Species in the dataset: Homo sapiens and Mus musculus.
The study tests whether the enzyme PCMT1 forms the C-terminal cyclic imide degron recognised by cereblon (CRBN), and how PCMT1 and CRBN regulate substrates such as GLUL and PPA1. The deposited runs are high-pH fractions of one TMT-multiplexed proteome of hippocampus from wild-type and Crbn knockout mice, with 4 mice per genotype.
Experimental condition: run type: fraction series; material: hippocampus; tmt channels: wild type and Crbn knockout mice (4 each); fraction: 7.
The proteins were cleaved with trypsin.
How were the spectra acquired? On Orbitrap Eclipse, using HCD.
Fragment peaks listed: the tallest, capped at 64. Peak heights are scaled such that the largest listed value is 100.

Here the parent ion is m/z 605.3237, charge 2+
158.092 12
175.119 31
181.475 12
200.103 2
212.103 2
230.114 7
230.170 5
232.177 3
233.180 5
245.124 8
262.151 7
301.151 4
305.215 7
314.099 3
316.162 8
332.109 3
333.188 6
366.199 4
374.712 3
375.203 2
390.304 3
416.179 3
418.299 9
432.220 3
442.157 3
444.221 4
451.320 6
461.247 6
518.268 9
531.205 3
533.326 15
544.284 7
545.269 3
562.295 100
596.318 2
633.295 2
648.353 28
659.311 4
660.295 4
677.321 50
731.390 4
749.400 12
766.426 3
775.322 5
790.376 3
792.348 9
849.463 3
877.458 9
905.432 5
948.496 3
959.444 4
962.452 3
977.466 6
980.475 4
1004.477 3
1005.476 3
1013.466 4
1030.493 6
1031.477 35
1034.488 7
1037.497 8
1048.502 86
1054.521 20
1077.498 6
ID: [TMTpro]-LDDTQASR
Probability: 0.99
Modifications: a TMTpro tag on the N-terminus | Theoretical neutral mass: 1208.6322 Da | Bond coverage: 7 of 7 | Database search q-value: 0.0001 | Precursor neutral mass: 1208.633 Da | Order not shown by the fragments: none
Assignments: 175.119 y1, 262.151 y2, 333.188 y3, 461.247 y4, 562.295 y5, 677.321 y6, 792.348 y7, 418.299 b1, 533.326 b2, 648.353 b3, 749.400 b4, 877.458 b5, 948.496 b6, 158.092 y1-17, 245.124 y2-17, 316.162 y3-17, 444.221 y4-17, 544.284 y5-18, 545.269 y5-17, 659.311 y6-18, 660.295 y6-17, 775.322 y7-17, 731.390 b4-18, 390.304 a1, 849.463 a5, 596.318 parent-18^2, 200.103 QA internal, 212.103 TQ-18 internal, 230.114 TQ internal, 301.151 TQA internal, 314.099 DDT-18 internal, 332.109 DDT internal, 416.179 DTQA internal, 305.215 intact tag